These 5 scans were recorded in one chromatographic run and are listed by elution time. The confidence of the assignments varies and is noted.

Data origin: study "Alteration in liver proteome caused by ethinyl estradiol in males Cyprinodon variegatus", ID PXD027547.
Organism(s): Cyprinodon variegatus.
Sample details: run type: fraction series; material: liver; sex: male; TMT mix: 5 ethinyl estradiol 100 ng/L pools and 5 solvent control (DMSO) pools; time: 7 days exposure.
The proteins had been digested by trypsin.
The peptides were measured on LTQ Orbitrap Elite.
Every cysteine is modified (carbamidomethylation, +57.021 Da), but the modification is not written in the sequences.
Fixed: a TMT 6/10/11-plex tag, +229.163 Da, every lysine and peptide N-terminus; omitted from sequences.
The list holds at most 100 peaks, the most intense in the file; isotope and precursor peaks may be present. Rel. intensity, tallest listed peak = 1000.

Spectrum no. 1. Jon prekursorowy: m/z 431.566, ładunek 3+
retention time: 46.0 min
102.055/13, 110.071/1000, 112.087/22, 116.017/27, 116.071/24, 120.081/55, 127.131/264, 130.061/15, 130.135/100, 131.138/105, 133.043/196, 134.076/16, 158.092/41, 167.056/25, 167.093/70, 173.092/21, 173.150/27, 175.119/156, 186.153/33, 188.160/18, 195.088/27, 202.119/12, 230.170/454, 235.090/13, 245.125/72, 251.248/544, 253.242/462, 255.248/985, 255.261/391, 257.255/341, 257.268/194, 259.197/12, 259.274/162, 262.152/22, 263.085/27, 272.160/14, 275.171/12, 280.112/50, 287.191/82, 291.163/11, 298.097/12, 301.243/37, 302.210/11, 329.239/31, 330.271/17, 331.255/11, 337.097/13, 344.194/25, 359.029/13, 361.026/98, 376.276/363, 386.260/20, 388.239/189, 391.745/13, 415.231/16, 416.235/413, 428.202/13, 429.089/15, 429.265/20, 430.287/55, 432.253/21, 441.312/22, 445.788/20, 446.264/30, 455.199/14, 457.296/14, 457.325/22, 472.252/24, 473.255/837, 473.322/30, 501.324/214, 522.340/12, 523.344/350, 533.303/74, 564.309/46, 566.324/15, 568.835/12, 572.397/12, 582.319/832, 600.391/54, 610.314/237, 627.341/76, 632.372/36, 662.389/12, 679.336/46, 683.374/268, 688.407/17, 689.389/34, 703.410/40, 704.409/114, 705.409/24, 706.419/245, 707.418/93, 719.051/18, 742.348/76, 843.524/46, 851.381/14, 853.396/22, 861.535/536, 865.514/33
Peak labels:
376.28	y1 +K
523.34	y2 +F
683.37	y3 +C
287.19	b1 +G
416.24	b2 +E
473.26	b3 +G
610.31	b4 +H
259.20	a1
388.24	a2
582.32	a4
102.06	Imm-E
110.07	Imm-H
120.08	Imm-F
133.04	Imm-C(cam)
230.17	whole tag
127.13	reporter ion
130.14	reporter ion
131.14	reporter ion
Candidate: GEGHCFK
Confidence: 0.85
Other contenders: other (0.15)
PTMs: only the fixed ones
Monoisotopic mass: 1291.6749 Da
Intensity explained: 48%
Stretches of unproven order: none

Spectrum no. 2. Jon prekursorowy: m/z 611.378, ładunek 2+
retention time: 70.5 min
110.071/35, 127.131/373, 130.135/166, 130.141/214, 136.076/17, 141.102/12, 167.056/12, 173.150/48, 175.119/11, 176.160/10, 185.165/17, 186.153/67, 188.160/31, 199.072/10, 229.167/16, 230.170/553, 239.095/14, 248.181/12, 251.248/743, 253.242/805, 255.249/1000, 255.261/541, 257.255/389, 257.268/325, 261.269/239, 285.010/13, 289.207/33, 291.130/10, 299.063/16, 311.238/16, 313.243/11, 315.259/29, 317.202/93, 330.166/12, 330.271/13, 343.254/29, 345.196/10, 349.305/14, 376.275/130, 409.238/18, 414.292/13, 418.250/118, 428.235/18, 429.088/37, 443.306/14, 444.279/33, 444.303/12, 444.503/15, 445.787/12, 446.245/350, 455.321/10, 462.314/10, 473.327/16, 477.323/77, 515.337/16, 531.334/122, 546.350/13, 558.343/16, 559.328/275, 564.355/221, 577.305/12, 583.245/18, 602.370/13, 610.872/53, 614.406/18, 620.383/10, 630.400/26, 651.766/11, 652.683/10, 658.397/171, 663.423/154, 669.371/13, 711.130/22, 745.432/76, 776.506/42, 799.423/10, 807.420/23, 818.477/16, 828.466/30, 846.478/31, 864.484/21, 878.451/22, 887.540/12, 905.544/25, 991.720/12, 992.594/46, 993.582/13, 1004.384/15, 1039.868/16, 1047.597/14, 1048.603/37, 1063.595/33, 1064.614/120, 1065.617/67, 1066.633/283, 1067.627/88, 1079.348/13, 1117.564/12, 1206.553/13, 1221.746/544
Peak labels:
376.28	y1 +K
477.32	y2 +T
564.36	y3 +S
663.42	y4 +V
776.51	y5 +I
905.54	y6 +E
317.20	b1 +S
446.25	b2 +E
559.33	b3 +I
658.40	b4 +V
745.43	b5 +S
846.48	b6 +T
546.35	y3-H2O
887.54	y6-H2O
428.24	b2-H2O
828.47	b6-H2O
289.21	a1
418.25	a2
531.33	a3
630.40	a4
818.48	a6
602.37	precursor-H2O++
1221.75	precursor
230.17	whole tag
127.13	reporter ion
130.14	reporter ion
130.14	reporter ion
Candidate: SEIVSTK
Confidence: 0.95
PTMs: only the fixed ones
Monoisotopic mass: 1220.7382 Da
Intensity explained: 40%
Stretches of unproven order: none

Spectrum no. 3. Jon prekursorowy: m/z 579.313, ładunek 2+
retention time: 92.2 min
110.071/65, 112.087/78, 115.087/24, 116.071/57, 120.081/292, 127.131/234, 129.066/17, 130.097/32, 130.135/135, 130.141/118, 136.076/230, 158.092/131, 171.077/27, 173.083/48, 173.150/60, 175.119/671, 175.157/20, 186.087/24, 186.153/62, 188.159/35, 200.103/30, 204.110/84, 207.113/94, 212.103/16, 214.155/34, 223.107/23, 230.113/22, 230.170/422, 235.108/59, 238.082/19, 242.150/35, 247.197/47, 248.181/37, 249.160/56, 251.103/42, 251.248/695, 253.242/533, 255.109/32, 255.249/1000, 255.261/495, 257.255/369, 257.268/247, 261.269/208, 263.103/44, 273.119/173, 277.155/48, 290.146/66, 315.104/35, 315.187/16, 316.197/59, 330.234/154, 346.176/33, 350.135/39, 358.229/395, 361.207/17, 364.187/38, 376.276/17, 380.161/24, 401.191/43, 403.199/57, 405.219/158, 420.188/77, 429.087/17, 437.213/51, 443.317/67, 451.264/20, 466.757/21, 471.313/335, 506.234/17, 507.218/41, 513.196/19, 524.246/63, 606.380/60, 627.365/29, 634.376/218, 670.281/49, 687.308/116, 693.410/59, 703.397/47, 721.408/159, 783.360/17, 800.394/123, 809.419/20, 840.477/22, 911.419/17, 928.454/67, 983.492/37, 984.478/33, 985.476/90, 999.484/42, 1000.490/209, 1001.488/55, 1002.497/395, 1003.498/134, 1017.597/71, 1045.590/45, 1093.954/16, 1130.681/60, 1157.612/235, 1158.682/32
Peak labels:
175.12	y1 +R
290.15	y2 +D
437.21	y3 +F
524.25	y4 +S
687.31	y5 +Y
800.39	y6 +L
358.23	b1 +Q
471.31	b2 +L
634.38	b3 +Y
721.41	b4 +S
158.09	y1-NH3
273.12	y2-NH3
420.19	y3-NH3
506.23	y4-H2O
507.22	y4-NH3
670.28	y5-NH3
783.36	y6-NH3
703.40	b4-H2O
330.23	a1
443.32	a2
606.38	a3
693.41	a4
1157.61	precursor
346.18	internal-LYS-H2O
350.14	internal-SFD
364.19	internal-LYS
513.20	internal-YSFD
112.09	Imm-R-NH3
120.08	Imm-F
136.08	Imm-Y
230.17	whole tag
127.13	reporter ion
130.14	reporter ion
130.14	reporter ion
Candidate: QLYSFDR
Confidence: 0.90
PTMs: only the fixed ones
Monoisotopic mass: 1156.6080 Da
Intensity explained: 43%
Stretches of unproven order: none

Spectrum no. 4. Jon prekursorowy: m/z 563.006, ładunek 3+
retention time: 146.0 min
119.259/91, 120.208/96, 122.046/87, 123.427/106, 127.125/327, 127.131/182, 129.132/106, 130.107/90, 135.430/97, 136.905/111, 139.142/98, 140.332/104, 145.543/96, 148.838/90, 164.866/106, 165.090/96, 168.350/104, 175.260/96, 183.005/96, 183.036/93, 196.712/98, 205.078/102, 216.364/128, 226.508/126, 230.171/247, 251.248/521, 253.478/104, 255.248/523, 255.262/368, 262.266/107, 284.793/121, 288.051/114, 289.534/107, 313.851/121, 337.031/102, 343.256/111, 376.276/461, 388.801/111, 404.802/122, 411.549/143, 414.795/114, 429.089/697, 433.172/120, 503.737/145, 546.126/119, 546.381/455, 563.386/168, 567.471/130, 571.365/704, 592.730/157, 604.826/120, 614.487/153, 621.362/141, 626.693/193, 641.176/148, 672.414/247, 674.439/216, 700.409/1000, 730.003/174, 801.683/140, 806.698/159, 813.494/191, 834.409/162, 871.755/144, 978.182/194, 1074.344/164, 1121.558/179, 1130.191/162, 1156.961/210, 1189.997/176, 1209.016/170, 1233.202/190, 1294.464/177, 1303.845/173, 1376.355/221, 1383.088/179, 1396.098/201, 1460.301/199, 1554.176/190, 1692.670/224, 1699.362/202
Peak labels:
376.28	y1 +K
546.38	y3 +GI
674.44	y4 +Q
343.26	b1 +I
571.37	b3 +LD
700.41	b4 +E
813.49	b5 +I
672.41	a4
230.17	whole tag
127.13	reporter ion
127.13	reporter ion
129.13	reporter ion
Candidate: ILDEIAEQGIK
Confidence: 0.90
PTMs: only the fixed ones
Monoisotopic mass: 1685.9969 Da
Intensity explained: 28%
Stretches of unproven order: L2-D3, A6-E7, G9-I10

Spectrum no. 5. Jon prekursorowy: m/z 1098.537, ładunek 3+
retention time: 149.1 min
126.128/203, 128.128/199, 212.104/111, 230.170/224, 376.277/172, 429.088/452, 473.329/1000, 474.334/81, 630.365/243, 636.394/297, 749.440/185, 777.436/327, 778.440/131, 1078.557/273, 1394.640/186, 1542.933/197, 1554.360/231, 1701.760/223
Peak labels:
376.28	y1 +K
473.33	y2 +P
636.39	y3 +Y
630.37	b4
777.44	b5 +F
749.44	a5
212.10	internal-NP
230.17	whole tag
126.13	reporter ion
128.13	reporter ion
474.33	y2 M+1
778.44	b5 M+1
Candidate: LTEGFWNPGEPNNVNNEDCAAVYPK
Confidence: 0.60
Other contenders: other (0.40)